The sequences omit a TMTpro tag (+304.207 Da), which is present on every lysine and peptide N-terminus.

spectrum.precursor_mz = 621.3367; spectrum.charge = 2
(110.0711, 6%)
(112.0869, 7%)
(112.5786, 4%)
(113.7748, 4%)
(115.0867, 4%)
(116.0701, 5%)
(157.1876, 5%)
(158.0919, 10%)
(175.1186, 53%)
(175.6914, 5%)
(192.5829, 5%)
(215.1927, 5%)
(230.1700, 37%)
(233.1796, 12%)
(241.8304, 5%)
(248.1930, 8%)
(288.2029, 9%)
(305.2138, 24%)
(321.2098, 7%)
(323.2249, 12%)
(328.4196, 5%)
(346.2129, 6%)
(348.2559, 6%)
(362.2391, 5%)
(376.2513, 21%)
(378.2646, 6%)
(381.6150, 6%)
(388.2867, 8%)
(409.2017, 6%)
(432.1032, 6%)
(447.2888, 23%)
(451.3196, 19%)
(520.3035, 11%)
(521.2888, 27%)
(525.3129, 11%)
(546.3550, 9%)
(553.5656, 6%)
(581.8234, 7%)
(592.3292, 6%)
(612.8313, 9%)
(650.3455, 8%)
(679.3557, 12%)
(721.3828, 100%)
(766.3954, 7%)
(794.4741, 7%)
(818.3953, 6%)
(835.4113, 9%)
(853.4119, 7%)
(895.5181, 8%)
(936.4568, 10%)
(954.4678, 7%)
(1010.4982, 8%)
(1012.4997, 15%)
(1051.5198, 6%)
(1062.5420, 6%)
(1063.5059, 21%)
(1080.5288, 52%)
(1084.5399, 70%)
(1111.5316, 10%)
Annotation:
175.1186	y(1) +R
288.2029	y(2) +L
650.3455	y(6)
721.3828	y(7) +A
521.2888	b(2) +TD
592.3292	b(3) +A
679.3557	b(4) +S
766.3954	b(5) +S
954.4678	b(7) +ST
158.0919	y(1)-NH3
818.3953	y(8)-H2O
835.4113	b(6)-H2O
936.4568	b(7)-H2O
378.2646	a(1)
112.0869	Imm-R-NH3
305.2138	cleaved tag
Assignment: TDASSSTLR - 99%
Modified residues: only the fixed ones; Theoretical neutral mass: 1240.6584 Da; Error: +0.4 ppm; Cleavages seen: 6 of 8; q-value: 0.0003

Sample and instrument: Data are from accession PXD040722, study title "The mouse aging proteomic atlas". Species sampled: Mus musculus. Sample details: strain: C57BL/6J; genotype: wild type; mixed in run: ages 6, 15, 24 and 30 months. enzyme=trypsin. Measured on Orbitrap Fusion Lumos.